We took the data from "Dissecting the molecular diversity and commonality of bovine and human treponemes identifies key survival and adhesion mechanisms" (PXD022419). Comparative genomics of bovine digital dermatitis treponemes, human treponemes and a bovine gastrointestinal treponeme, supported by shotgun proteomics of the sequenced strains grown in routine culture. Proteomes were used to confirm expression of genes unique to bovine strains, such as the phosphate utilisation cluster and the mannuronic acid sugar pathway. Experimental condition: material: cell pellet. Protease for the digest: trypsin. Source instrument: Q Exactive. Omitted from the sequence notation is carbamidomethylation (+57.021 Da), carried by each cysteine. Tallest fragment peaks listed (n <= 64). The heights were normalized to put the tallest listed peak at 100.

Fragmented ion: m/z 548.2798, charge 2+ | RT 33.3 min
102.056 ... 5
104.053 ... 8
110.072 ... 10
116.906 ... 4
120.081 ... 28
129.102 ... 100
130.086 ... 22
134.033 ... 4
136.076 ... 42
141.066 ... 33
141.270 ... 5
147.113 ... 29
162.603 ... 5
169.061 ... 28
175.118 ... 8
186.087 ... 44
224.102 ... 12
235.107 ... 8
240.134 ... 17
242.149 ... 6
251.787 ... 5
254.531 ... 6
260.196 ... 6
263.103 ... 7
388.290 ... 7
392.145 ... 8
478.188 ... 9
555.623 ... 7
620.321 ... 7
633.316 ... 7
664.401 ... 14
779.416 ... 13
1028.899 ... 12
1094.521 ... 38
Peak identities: 102.056 imm(E); 104.053 imm(M); 120.081 imm(F); 129.102 y1-H2O; 130.086 y1-NH3; 147.113 y1; 169.061 b2-NH3; 186.087 b2; 260.196 y2; 388.290 y3; 392.145 internal DFE; 664.401 y5
Peptide: ANMDFEKIK (prob. 99%)
Theoretical neutral mass: 1094.5430 Da | Precursor error: +1.8 ppm | Share of listed intensity explained: 53% | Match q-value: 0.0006 | Protein: Putative peptidase (ygeY, A0A0B7GUD4) | Measured neutral mass: 1094.545 Da | Order not shown by the fragments: A1-N2, M3-D4, F5-E6